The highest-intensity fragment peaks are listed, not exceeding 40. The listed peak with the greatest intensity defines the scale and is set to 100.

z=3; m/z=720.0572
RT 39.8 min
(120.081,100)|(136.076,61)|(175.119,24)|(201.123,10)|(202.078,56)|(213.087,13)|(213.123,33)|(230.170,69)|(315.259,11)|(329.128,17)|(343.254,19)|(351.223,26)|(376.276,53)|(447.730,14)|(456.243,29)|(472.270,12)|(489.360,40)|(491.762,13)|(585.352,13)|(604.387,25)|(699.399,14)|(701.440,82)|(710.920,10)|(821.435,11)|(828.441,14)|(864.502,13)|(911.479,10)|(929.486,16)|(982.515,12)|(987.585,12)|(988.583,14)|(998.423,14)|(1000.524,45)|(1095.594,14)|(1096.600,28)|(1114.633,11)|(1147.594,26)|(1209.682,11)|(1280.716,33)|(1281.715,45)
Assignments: y1 +K[+229.1629] 376.276, y2 +L 489.360, y3 +D 604.387, y4 +P 701.440, y4++ 351.223, y5 +Y 864.502, b2 +[+229.1629]-QN 472.270, b3 +L 585.352, b4 +N 699.399, b5 +E 828.441, b6 +T 929.486, b7 +A 1000.524, b8 +F 1147.594, b6-H2O 911.479, b7-H2O 982.515, internal PD 213.087, imm. F 120.081, imm. Y 136.076, cleaved tag 230.170
Rank 1: [+229.1629]-QNLNETAFFYPDLK[+229.1629]
Posterior probability: 99%
Modifications: a TMT 6/10/11-plex tag on the N-terminus and a TMT 6/10/11-plex tag on K14 | Monoisotopic mass: 2157.1512 Da | Precursor error: -0.7 ppm | Matched intensity: 60% | Cleavages seen: 12 of 13 | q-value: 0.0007 | Observed mass: 2157.150 Da

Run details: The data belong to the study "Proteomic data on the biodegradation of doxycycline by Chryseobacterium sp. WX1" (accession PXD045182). Sample source (organism): Chryseobacterium sp. P567. Experimental condition: strain: WX1; material: cells; time: 24 h; medium: doxycycline degradation medium. The digestion used trypsin. Run on Orbitrap Exploris 480, fragmented with HCD.